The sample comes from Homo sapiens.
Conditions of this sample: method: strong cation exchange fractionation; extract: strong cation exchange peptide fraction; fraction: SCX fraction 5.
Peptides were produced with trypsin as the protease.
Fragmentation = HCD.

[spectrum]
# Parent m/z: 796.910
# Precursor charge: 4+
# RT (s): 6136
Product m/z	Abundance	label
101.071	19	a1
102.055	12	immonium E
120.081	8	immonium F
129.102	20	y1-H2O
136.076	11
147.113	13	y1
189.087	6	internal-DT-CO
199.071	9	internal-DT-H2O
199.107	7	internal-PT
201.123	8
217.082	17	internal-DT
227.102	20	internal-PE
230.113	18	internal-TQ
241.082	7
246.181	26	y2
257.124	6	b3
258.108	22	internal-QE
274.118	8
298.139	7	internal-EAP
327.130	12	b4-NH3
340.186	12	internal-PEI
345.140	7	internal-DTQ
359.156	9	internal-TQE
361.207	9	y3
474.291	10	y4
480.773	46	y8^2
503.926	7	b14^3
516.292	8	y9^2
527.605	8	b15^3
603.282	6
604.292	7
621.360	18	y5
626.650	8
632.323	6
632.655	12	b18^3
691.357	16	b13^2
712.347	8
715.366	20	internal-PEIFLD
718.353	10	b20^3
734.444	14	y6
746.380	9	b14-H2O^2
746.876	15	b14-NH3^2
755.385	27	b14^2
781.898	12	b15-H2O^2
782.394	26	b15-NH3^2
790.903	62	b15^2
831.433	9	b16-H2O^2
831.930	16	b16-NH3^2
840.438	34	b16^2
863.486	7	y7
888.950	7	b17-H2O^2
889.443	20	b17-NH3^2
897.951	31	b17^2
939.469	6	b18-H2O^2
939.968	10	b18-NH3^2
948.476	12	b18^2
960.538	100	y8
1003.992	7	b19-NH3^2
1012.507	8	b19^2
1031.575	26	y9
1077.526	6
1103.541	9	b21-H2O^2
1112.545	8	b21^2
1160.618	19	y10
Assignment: QGASKPSRPTEEIQAVDTQEAPEIFLDVK with an M+1 precursor
Chance of being right: 90%
PTMs: none
Calculated monoisotopic mass: 3182.6095 Da
Bond coverage: 17 of 28
Source protein: Titin (TTN, Q8WZ42)
Position in protein: 14594-14622
Measured neutral mass: 3183.611 Da (M+1 peak)
Order not fixed by the main ion series: Q1-A3, S4-I13